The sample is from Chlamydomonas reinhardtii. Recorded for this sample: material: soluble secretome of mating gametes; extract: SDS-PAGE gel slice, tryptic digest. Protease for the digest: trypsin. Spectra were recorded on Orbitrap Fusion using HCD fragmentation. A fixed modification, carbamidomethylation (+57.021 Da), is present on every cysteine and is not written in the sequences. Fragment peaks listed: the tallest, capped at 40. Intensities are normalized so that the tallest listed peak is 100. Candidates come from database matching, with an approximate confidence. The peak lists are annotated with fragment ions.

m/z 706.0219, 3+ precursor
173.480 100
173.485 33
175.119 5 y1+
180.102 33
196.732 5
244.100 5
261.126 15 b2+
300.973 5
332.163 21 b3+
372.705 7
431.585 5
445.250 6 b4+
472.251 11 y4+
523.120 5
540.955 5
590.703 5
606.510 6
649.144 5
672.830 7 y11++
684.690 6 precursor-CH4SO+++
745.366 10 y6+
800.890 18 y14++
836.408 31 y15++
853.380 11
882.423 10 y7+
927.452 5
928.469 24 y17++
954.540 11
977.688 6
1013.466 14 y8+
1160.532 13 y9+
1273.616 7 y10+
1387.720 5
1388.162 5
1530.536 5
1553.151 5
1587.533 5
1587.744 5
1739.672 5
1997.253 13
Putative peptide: LM(ox)ALAGAQALFMHCLPAER (near certain)
Modifications: oxidation on M2
Formula: C92H150N26O25S3
Error: +0.5 ppm
Order not fixed by the main ion series: L1-M2, G6-Q8, C14-L15, P16-E18